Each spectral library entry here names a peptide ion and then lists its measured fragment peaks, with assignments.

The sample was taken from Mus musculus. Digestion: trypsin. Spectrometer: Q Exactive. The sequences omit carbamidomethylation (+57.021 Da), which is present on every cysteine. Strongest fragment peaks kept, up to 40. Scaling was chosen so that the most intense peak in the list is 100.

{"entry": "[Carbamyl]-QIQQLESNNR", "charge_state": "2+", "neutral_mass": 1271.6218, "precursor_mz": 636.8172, "ions": [[129.0659,20],[129.1018,4],[136.0616,6],[144.0765,29,"a1"],[152.0562,4],[155.0448,5],[158.0922,4,"y1-17"],[172.0714,100,"b1"],[175.1187,13,"y1"],[197.1286,6],[213.0866,4],[214.1552,10,"int. IQ-28"],[223.1078,10],[224.1385,5],[225.1216,4],[240.0968,9],[240.1348,32],[242.1488,12,"int. IQ"],[257.1244,6,"int. QQ"],[268.1286,11,"b2-17"],[285.1555,26,"b2"],[289.1619,5,"y2"],[352.1940,3],[353.1819,13],[370.2076,10,"int. IQQ"],[396.1881,5,"b3-17"],[403.2050,5,"y3"],[473.2115,4,"y4-17"],[485.7356,4,"y8-18^2+"],[490.2362,40,"y4"],[601.2657,5,"y5-18"],[619.2779,37,"y5"],[732.3625,49,"y6"],[842.4064,6,"y7-18"],[843.3957,16,"y7-17"],[860.4214,46,"y7"],[970.4655,11,"y8-18"],[971.4536,17,"y8-17"],[988.4769,27,"y8"],[1101.5602,24,"y9"]]}
Assignment confidence: fairly confident, 85%

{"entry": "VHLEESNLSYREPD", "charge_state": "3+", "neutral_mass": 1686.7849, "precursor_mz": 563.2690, "ions": [[129.1022,4],[132.5497,2],[135.0301,3],[135.6582,2],[136.0531,3],[136.0615,54],[136.0741,8,"imm(Y)"],[147.1131,3],[152.0566,100],[153.0407,5],[166.0611,4],[174.8377,2],[175.1185,5],[220.1087,4],[231.0969,10,"y2"],[237.1343,22,"b2"],[251.1503,3],[291.3780,3],[300.9830,3],[312.0489,6],[320.1705,3],[330.0591,15],[350.2179,14,"b3"],[479.2611,3,"b4"],[508.2546,3],[509.2337,3,"int. HLEE"],[516.2417,3,"y4"],[550.4230,2],[608.3062,5,"b5"],[614.2141,3],[677.3231,4,"b6-18"],[679.3039,30,"y5"],[766.3369,42,"y6"],[791.3696,3,"b7-18"],[809.3740,4,"b7"],[866.2183,3],[879.4123,3,"y7"],[891.8297,3]]}
Assignment confidence: confident, 99%

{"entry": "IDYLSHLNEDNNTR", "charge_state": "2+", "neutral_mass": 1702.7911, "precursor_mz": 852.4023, "ions": [[120.0804,8],[129.1023,63],[136.0625,51],[136.0757,100,"imm(Y)"],[141.1016,7],[147.1122,8],[152.0567,77],[169.0972,8],[175.1192,21,"y1"],[183.1494,7],[185.0916,7],[195.0880,20],[201.1225,8,"a2"],[217.0832,7],[225.0972,11,"int. SH"],[229.1183,30,"b2"],[249.1603,9],[251.1513,8,"int. HL"],[276.1666,6,"y2"],[312.0499,13],[314.1347,7],[330.0610,14],[338.1818,11,"int. LSH"],[392.1808,43,"b3"],[504.2514,42,"y4"],[591.2587,7,"y10-18^2+"],[619.2781,10,"y5"],[701.3610,9,"a6"],[711.3517,10,"b6-18"],[729.3532,9,"b6"],[737.8145,7],[748.3165,13,"y6"],[862.3599,63,"y7"],[975.4480,58,"y8"],[983.3984,7],[1015.4625,6],[1112.5061,33,"y9"],[1199.5303,44,"y10"],[1200.5491,12,"b10"],[1312.6096,7,"y11"]]}
Assignment confidence: confident, 99%